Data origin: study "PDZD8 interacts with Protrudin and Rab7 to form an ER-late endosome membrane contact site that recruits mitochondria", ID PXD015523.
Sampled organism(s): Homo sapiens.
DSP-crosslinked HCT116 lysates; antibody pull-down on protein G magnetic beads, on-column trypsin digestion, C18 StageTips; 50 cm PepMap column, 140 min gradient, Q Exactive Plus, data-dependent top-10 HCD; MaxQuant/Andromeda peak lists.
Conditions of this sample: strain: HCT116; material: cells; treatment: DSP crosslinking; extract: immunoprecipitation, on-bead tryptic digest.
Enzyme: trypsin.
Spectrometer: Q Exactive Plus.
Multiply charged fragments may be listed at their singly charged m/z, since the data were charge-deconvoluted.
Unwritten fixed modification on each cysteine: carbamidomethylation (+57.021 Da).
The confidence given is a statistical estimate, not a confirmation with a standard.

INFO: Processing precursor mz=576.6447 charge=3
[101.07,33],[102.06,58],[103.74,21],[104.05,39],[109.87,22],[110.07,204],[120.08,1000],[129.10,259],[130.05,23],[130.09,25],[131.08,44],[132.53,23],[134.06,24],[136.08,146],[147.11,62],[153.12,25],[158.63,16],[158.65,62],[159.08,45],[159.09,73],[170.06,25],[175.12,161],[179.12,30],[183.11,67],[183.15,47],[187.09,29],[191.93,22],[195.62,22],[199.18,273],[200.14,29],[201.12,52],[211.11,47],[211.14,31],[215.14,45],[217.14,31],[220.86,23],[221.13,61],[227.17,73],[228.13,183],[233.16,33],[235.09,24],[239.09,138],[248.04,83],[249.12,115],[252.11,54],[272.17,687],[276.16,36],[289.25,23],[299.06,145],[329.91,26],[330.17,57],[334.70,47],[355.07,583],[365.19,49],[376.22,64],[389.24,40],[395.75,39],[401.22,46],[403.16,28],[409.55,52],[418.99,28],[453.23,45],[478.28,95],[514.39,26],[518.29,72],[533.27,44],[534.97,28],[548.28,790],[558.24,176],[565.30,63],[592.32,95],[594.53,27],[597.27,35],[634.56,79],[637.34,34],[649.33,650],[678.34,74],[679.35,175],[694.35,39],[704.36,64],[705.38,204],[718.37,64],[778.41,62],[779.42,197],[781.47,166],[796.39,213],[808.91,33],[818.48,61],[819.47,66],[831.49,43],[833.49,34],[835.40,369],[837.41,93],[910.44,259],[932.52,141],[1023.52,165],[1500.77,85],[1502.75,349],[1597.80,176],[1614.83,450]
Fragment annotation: 120.08 Imm-F; 548.28 y4; 272.17 y2; 649.33 y5; 1614.83 y13; 199.18 internal LL-CO; 910.44 y7; 796.39 y6; 110.07 Imm-H; 228.13 b2; 1597.80 y13-NH3; 1023.52 y8; 175.12 y1; 932.52 b8; 249.12 internal FT; 478.28 internal LNHL; 592.32 b5; 1500.77 y12; 227.17 internal LL; 221.13 internal FT-CO; 818.48 b7; 102.06 Imm-E; 252.11 internal NH; 365.19 internal LNH; 211.11 b2-NH3; 401.22 y3; 694.35 y11 2+; 637.34 y10 2+; 200.14 a2
Sequence: INLNHLLNFTFEPR [near certain]
PTMs: none
Elemental formula: C80H122N22O21
Monoisotopic mass: 1726.9155 Da
Explained intensity: 54%
Bonds covered: 13 of 13